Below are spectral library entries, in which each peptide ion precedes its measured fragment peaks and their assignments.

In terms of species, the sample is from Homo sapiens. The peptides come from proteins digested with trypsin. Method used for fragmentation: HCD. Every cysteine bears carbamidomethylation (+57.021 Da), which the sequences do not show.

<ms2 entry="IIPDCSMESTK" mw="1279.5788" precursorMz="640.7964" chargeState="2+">
<peaks>
<Peak mz="102.055" height="28" annotation="Imm-E"/>
<Peak mz="104.053" height="28" annotation="Imm-M"/>
<Peak mz="110.071" height="52"/>
<Peak mz="120.081" height="47"/>
<Peak mz="129.102" height="143" annotation="y1-H2O"/>
<Peak mz="130.065" height="29"/>
<Peak mz="130.086" height="57" annotation="y1-NH3"/>
<Peak mz="136.075" height="76"/>
<Peak mz="147.112" height="79" annotation="y1"/>
<Peak mz="159.091" height="16"/>
<Peak mz="175.119" height="32"/>
<Peak mz="185.092" height="63" annotation="internal PD-CO"/>
<Peak mz="185.165" height="61"/>
<Peak mz="199.180" height="580" annotation="a2"/>
<Peak mz="213.087" height="141" annotation="internal PD"/>
<Peak mz="215.139" height="14"/>
<Peak mz="227.175" height="142" annotation="b2"/>
<Peak mz="230.113" height="11"/>
<Peak mz="235.144" height="27"/>
<Peak mz="249.159" height="30"/>
<Peak mz="258.143" height="32"/>
<Peak mz="259.073" height="10"/>
<Peak mz="260.196" height="16"/>
<Peak mz="261.123" height="11"/>
<Peak mz="263.137" height="17"/>
<Peak mz="277.085" height="15"/>
<Peak mz="277.153" height="11"/>
<Peak mz="305.182" height="12"/>
<Peak mz="311.138" height="11"/>
<Peak mz="331.233" height="12"/>
<Peak mz="335.192" height="71" annotation="y3"/>
<Peak mz="351.131" height="10"/>
<Peak mz="361.169" height="14"/>
<Peak mz="373.115" height="37" annotation="internal PDC"/>
<Peak mz="382.175" height="53"/>
<Peak mz="391.236" height="13"/>
<Peak mz="429.217" height="11"/>
<Peak mz="460.148" height="16" annotation="internal PDCS"/>
<Peak mz="464.232" height="36" annotation="y4"/>
<Peak mz="473.202" height="11"/>
<Peak mz="508.150" height="14" annotation="internal CSME"/>
<Peak mz="518.711" height="51" annotation="y9-H2O 2+"/>
<Peak mz="519.287" height="14"/>
<Peak mz="527.711" height="1000" annotation="y9 2+"/>
<Peak mz="584.253" height="31" annotation="y10 2+"/>
<Peak mz="585.248" height="12"/>
<Peak mz="591.180" height="12"/>
<Peak mz="595.276" height="17" annotation="y5"/>
<Peak mz="649.313" height="39"/>
<Peak mz="682.306" height="47" annotation="y6"/>
<Peak mz="720.228" height="36" annotation="internal PDCSME"/>
<Peak mz="835.379" height="31"/>
<Peak mz="837.418" height="16"/>
<Peak mz="842.334" height="154" annotation="y7"/>
<Peak mz="908.459" height="26"/>
<Peak mz="957.366" height="164" annotation="y8"/>
<Peak mz="959.356" height="17"/>
<Peak mz="1021.558" height="12"/>
<Peak mz="1054.414" height="371" annotation="y9"/>
<Peak mz="1056.407" height="91"/>
<Peak mz="1070.401" height="43"/>
</peaks>
</ms2>
P(correct): 99%

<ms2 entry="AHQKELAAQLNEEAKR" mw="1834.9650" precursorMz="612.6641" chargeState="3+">
<peaks>
<Peak mz="129.103" height="520"/>
<Peak mz="131.119" height="111"/>
<Peak mz="137.104" height="109"/>
<Peak mz="137.117" height="673"/>
<Peak mz="155.128" height="102"/>
<Peak mz="166.062" height="184"/>
<Peak mz="175.120" height="528" annotation="y1"/>
<Peak mz="181.109" height="234" annotation="a2"/>
<Peak mz="185.128" height="341" annotation="internal LA"/>
<Peak mz="192.077" height="255"/>
<Peak mz="209.104" height="758" annotation="b2"/>
<Peak mz="239.151" height="180"/>
<Peak mz="240.135" height="118"/>
<Peak mz="248.149" height="101"/>
<Peak mz="251.150" height="102"/>
<Peak mz="266.159" height="111"/>
<Peak mz="337.162" height="261" annotation="b3"/>
<Peak mz="340.198" height="105"/>
<Peak mz="354.190" height="100"/>
<Peak mz="357.208" height="153"/>
<Peak mz="367.204" height="128"/>
<Peak mz="374.253" height="209" annotation="y3"/>
<Peak mz="375.718" height="199"/>
<Peak mz="389.714" height="115" annotation="b7 2+"/>
<Peak mz="420.266" height="255"/>
<Peak mz="433.744" height="121"/>
<Peak mz="466.268" height="156"/>
<Peak mz="485.755" height="101" annotation="y8-NH3 2+"/>
<Peak mz="503.296" height="294" annotation="y4"/>
<Peak mz="545.288" height="244"/>
<Peak mz="551.289" height="105"/>
<Peak mz="553.328" height="123"/>
<Peak mz="576.295" height="175" annotation="b5-H2O"/>
<Peak mz="594.302" height="131" annotation="b5"/>
<Peak mz="604.327" height="131"/>
<Peak mz="614.335" height="133" annotation="y5-H2O"/>
<Peak mz="632.341" height="360" annotation="y5"/>
<Peak mz="707.386" height="136" annotation="b6"/>
<Peak mz="729.353" height="300" annotation="y6-NH3"/>
<Peak mz="729.876" height="117"/>
<Peak mz="730.365" height="225"/>
<Peak mz="746.382" height="1000" annotation="y6"/>
<Peak mz="751.406" height="100"/>
<Peak mz="755.857" height="96"/>
<Peak mz="756.352" height="150"/>
<Peak mz="778.421" height="157" annotation="b7"/>
<Peak mz="797.932" height="129"/>
<Peak mz="805.934" height="103" annotation="y14-NH3 2+"/>
<Peak mz="818.423" height="126"/>
<Peak mz="842.439" height="169" annotation="y7-NH3"/>
<Peak mz="849.460" height="167" annotation="b8"/>
<Peak mz="859.465" height="670" annotation="y7"/>
<Peak mz="931.471" height="103"/>
<Peak mz="953.478" height="128"/>
<Peak mz="960.506" height="114"/>
<Peak mz="970.503" height="254" annotation="y8-NH3"/>
<Peak mz="977.528" height="94" annotation="b9"/>
<Peak mz="987.524" height="268" annotation="y8"/>
<Peak mz="989.484" height="98"/>
<Peak mz="997.515" height="139"/>
<Peak mz="1058.560" height="217" annotation="y9"/>
<Peak mz="1101.580" height="104"/>
<Peak mz="1129.584" height="165"/>
<Peak mz="1230.629" height="117"/>
</peaks>
</ms2>
P(correct): 99%

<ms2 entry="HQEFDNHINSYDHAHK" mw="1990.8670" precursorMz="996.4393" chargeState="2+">
<peaks>
<Peak mz="155.092" height="121"/>
<Peak mz="156.076" height="61"/>
<Peak mz="209.103" height="95" annotation="internal HA"/>
<Peak mz="235.118" height="76"/>
<Peak mz="248.113" height="55" annotation="b2-H2O"/>
<Peak mz="249.097" height="325" annotation="b2-NH3"/>
<Peak mz="266.124" height="734" annotation="b2"/>
<Peak mz="266.160" height="273" annotation="y2-H2O"/>
<Peak mz="284.171" height="662" annotation="y2"/>
<Peak mz="308.802" height="53"/>
<Peak mz="310.831" height="55"/>
<Peak mz="328.151" height="78"/>
<Peak mz="355.207" height="119" annotation="y3"/>
<Peak mz="360.126" height="60"/>
<Peak mz="377.155" height="116" annotation="b3-H2O"/>
<Peak mz="381.223" height="229"/>
<Peak mz="395.169" height="96" annotation="b3"/>
<Peak mz="492.266" height="797" annotation="y4"/>
<Peak mz="521.211" height="63"/>
<Peak mz="607.291" height="98" annotation="y5"/>
<Peak mz="657.258" height="465" annotation="b5"/>
<Peak mz="668.269" height="68"/>
<Peak mz="740.325" height="313"/>
<Peak mz="742.322" height="113"/>
<Peak mz="750.809" height="132" annotation="b12 2+"/>
<Peak mz="788.416" height="139"/>
<Peak mz="819.835" height="75"/>
<Peak mz="846.864" height="95"/>
<Peak mz="854.856" height="249" annotation="b14 2+"/>
<Peak mz="855.357" height="368" annotation="y14-NH3 2+"/>
<Peak mz="857.379" height="107" annotation="y7"/>
<Peak mz="863.352" height="81"/>
<Peak mz="864.375" height="90"/>
<Peak mz="908.364" height="273" annotation="b7"/>
<Peak mz="910.392" height="405"/>
<Peak mz="919.402" height="239" annotation="y15-NH3 2+"/>
<Peak mz="919.889" height="242"/>
<Peak mz="923.891" height="422"/>
<Peak mz="924.049" height="75"/>
<Peak mz="932.391" height="286"/>
<Peak mz="932.894" height="371"/>
<Peak mz="933.383" height="270"/>
<Peak mz="971.423" height="381" annotation="y8"/>
<Peak mz="978.911" height="212"/>
<Peak mz="987.440" height="713" annotation="precursor-H2O 2+"/>
<Peak mz="987.933" height="1000" annotation="precursor-NH3 2+"/>
<Peak mz="993.469" height="77"/>
<Peak mz="1007.456" height="144"/>
<Peak mz="1021.438" height="248" annotation="b8"/>
<Peak mz="1084.515" height="95" annotation="y9"/>
<Peak mz="1085.511" height="118" annotation="y9 13C"/>
<Peak mz="1137.520" height="249"/>
<Peak mz="1221.568" height="99" annotation="y10"/>
<Peak mz="1335.605" height="237" annotation="y11"/>
<Peak mz="1336.614" height="255" annotation="y11 13C"/>
<Peak mz="1386.600" height="90"/>
<Peak mz="1451.634" height="95"/>
<Peak mz="1500.612" height="429" annotation="b12"/>
<Peak mz="1501.632" height="436"/>
<Peak mz="1598.691" height="234"/>
<Peak mz="1708.729" height="218" annotation="b14"/>
<Peak mz="1709.716" height="396" annotation="y14-NH3"/>
<Peak mz="1726.775" height="105" annotation="y14"/>
<Peak mz="1727.743" height="280"/>
</peaks>
</ms2>
P(correct): 99%

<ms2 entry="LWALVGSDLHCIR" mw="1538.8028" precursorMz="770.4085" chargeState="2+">
<peaks>
<Peak mz="110.071" height="74" annotation="Imm-H"/>
<Peak mz="120.081" height="418"/>
<Peak mz="129.102" height="96"/>
<Peak mz="130.065" height="135"/>
<Peak mz="130.086" height="89"/>
<Peak mz="132.080" height="77"/>
<Peak mz="133.043" height="81" annotation="Imm-C(cam)"/>
<Peak mz="136.075" height="105"/>
<Peak mz="141.102" height="334"/>
<Peak mz="147.112" height="99"/>
<Peak mz="159.091" height="128" annotation="Imm-W"/>
<Peak mz="175.071" height="141" annotation="internal SD-CO"/>
<Peak mz="175.118" height="101" annotation="y1"/>
<Peak mz="185.128" height="105" annotation="internal AL"/>
<Peak mz="185.164" height="63"/>
<Peak mz="187.086" height="137"/>
<Peak mz="203.066" height="180" annotation="internal SD"/>
<Peak mz="249.122" height="221"/>
<Peak mz="254.148" height="124"/>
<Peak mz="258.122" height="82" annotation="internal WA"/>
<Peak mz="270.144" height="57"/>
<Peak mz="272.175" height="240" annotation="a2"/>
<Peak mz="274.117" height="155"/>
<Peak mz="277.119" height="87"/>
<Peak mz="284.197" height="91" annotation="internal ALV"/>
<Peak mz="298.139" height="145"/>
<Peak mz="300.170" height="580" annotation="b2"/>
<Peak mz="302.110" height="117"/>
<Peak mz="371.206" height="892" annotation="b3"/>
<Peak mz="423.223" height="60"/>
<Peak mz="425.252" height="54"/>
<Peak mz="431.175" height="61"/>
<Peak mz="448.232" height="108" annotation="y3"/>
<Peak mz="456.297" height="78" annotation="a4"/>
<Peak mz="470.276" height="129" annotation="internal WALV"/>
<Peak mz="484.290" height="134" annotation="b4"/>
<Peak mz="527.724" height="61"/>
<Peak mz="528.765" height="113" annotation="y9 2+"/>
<Peak mz="585.302" height="185"/>
<Peak mz="590.313" height="76"/>
<Peak mz="590.646" height="79"/>
<Peak mz="620.826" height="88" annotation="y11 2+"/>
<Peak mz="676.855" height="87"/>
<Peak mz="677.347" height="68"/>
<Peak mz="684.404" height="123"/>
<Peak mz="698.372" height="237" annotation="y5"/>
<Peak mz="713.857" height="61" annotation="y12 2+"/>
<Peak mz="803.444" height="70"/>
<Peak mz="804.446" height="74"/>
<Peak mz="813.397" height="67" annotation="y6"/>
<Peak mz="821.459" height="80"/>
<Peak mz="876.452" height="65"/>
<Peak mz="884.461" height="71"/>
<Peak mz="884.965" height="163"/>
<Peak mz="885.470" height="223"/>
<Peak mz="900.433" height="125" annotation="y7"/>
<Peak mz="942.973" height="58"/>
<Peak mz="957.453" height="1000" annotation="y8"/>
<Peak mz="998.550" height="87"/>
<Peak mz="1056.522" height="607" annotation="y9"/>
<Peak mz="1169.610" height="229" annotation="y10"/>
<Peak mz="1240.641" height="361" annotation="y11"/>
<Peak mz="1242.624" height="69"/>
<Peak mz="1352.690" height="148"/>
</peaks>
</ms2>
P(correct): 99%